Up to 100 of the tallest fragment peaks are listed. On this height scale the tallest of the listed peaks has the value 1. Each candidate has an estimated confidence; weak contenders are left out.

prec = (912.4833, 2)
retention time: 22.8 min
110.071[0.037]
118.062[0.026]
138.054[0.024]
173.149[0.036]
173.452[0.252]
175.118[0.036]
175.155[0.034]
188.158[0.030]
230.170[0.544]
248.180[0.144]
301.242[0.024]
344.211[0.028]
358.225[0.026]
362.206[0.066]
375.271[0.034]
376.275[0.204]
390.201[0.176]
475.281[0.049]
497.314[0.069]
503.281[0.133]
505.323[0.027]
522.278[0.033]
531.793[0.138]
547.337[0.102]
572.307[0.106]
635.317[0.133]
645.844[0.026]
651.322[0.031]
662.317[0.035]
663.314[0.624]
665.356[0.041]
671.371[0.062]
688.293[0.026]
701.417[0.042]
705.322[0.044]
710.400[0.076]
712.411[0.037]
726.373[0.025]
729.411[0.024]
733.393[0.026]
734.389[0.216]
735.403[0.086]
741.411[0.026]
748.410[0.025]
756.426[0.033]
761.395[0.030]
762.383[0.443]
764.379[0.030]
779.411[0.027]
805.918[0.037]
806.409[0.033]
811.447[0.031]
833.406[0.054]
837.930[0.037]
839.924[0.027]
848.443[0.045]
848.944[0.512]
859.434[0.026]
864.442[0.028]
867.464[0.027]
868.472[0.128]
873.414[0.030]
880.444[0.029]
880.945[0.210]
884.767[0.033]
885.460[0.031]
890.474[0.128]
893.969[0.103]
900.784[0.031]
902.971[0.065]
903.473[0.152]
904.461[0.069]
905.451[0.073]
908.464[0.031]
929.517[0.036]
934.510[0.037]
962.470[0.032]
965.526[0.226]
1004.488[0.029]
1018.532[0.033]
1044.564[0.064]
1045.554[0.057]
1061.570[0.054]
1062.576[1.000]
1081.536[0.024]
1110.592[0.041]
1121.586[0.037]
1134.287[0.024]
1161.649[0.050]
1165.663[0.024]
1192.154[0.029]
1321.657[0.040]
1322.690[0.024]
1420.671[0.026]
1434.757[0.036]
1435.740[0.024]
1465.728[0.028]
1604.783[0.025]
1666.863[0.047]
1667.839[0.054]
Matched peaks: tag ion = 230.170, a1 = 362.206, y1 = 376.275, b1 = 390.201, b2 = 503.281, y8^2+ = 531.793, y3 = 547.337, a3 = 635.317, b3 = 663.314, y4 = 710.400, a4 = 734.389, b4 = 762.383, y5 = 811.447, b5 = 859.434, y6 = 868.472, p-H2O^2+ = 903.473, y7 = 965.526, y8-H2O = 1044.564, y8-NH3 = 1045.554, y8 = 1062.576, y9 = 1161.649, y10 = 1321.657, y11 = 1434.757
Top candidate: (tmt)-C(cam)LC(cam)VPPGTYGNK(tmt) (near certain)
Elemental formula: C74[13C]8H132N18[15N]2O22S2 | Precursor mass error: +2.5 ppm | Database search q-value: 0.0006 | Measured neutral mass: 1822.952 Da

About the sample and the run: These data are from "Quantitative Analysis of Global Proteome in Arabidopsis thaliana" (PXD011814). Taxon: Arabidopsis thaliana. Sample details: material: seedling. Digestion protease: trypsin. Acquisition details: instrument Q Exactive, fragmentation HCD.